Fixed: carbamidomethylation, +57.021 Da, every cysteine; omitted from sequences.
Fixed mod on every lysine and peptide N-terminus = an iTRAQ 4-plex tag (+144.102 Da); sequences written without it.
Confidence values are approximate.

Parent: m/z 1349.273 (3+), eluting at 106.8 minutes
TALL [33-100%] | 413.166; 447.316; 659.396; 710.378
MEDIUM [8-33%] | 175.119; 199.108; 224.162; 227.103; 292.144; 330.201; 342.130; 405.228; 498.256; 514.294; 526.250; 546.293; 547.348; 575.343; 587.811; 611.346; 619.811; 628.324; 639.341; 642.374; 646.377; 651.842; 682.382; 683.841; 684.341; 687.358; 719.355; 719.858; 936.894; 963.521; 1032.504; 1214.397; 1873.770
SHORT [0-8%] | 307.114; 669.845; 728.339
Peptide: M[+15.9949]LPHAPGVQM[+15.9949]QAIPEDAIPEES[+79.9663]GDEDEEDPDKR
Conf.: probable
Chemical formula: C160[13C]6H262N43[15N]2O66PS2; Explained intensity: 82%; Bond coverage: 13 of 32; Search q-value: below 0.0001; Protein match: Histone deacetylase 1 (Hdac1, O09106); Taxon: Mus musculus; Measured neutral mass: 4044.797 Da
Peaks accounted for:
y1 +R 175.119
y2 +K 447.316
y2²⁺ 224.162
y4 +PD 659.396
y4²⁺ 330.201
y7 +EED 1032.504
b1 +M[+15.9949] 292.144
b2 +L 405.228
b4 +PH 639.341
b5 +A 710.378
b8 +PGV 963.521
b9²⁺ +Q 546.293
b10²⁺ +M[+15.9949] 619.811
b11²⁺ +Q 683.841
b12²⁺ +A 719.355
y4-NH3 642.374
y15-H3PO4²⁺ 936.894
b4-CH4SO 575.343
b5-CH4SO 646.377
a4 611.346
a5 682.382
PE-CO internal 199.108
PE internal 227.103
PED internal 342.130
PEDA internal 413.166
PEDAI internal 526.250
b11²⁺ 13C 684.341
b12²⁺ 13C 719.858

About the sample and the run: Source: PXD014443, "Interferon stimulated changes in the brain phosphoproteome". The sample was sourced from Mus musculus. The study asks how type I interferon (IFN-α) changes protein phosphorylation in the brain. Primary mouse microglia and astrocytes were treated with IFN-α for 0, 5, 15 and 30 min, and cerebella of transgenic GIFN39 mice with brain-targeted IFN-α production were compared with wild-type mice. Conditions were multiplexed with isobaric labels, and peptides were split into phospho-enriched and non-phosphorylated populations with HILIC fractionation. The sample: material: primary astrocytes; extract: singly phosphorylated peptides; fraction: 2. Enzyme: trypsin. Tandem mass spectra were obtained on Q Exactive.